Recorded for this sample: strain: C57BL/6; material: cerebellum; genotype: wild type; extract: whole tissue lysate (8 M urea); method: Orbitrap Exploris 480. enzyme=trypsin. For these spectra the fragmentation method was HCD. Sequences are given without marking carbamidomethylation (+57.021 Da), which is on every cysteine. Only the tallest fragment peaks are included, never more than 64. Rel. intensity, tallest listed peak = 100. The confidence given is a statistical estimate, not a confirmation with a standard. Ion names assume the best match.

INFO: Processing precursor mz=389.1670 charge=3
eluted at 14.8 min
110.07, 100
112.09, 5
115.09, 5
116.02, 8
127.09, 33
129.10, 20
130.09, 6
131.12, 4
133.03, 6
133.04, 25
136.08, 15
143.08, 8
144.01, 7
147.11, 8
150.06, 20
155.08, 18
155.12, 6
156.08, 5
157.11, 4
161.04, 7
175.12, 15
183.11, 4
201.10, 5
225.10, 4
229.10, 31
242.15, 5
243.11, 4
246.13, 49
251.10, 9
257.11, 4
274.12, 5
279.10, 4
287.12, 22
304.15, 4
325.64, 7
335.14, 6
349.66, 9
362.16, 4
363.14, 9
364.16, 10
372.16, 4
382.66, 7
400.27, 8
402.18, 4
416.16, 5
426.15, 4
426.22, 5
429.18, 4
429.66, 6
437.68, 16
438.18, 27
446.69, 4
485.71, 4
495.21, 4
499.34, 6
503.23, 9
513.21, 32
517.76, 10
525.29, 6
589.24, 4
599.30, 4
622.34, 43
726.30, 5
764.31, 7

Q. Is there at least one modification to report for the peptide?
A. The answer is no.

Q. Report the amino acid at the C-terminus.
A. Methionine (M)

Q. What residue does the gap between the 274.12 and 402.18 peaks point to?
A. Spacing 128.06 -> glutamine (Q), residue mass 128.06.

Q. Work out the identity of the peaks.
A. 110.07 -> imm H; 133.04 -> a1+; 150.06 -> y1+; 242.15 -> int LQ; 243.11 -> int QN; 246.13 -> a2+; 257.11 -> y4++; 274.12 -> b2+; 287.12 -> y2+; 325.64 -> y5++; 364.16 -> int HPE; 382.66 -> y6++; 402.18 -> b3+; 416.16 -> y3+; 437.68 -> y7-H2O++; 438.18 -> y7-NH3++; 446.69 -> y7++; 503.23 -> y8++; 513.21 -> y4+; 764.31 -> y6+

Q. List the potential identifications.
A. CLQNHPEHM
Match probability: 0.99

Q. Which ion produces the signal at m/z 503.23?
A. The m/z 503.23 peak is y8++, meaning the last 8 residues (LQNHPEHM), charge 2+.

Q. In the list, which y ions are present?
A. y1, y2, y3, y4, y5, y6, y7 and y8.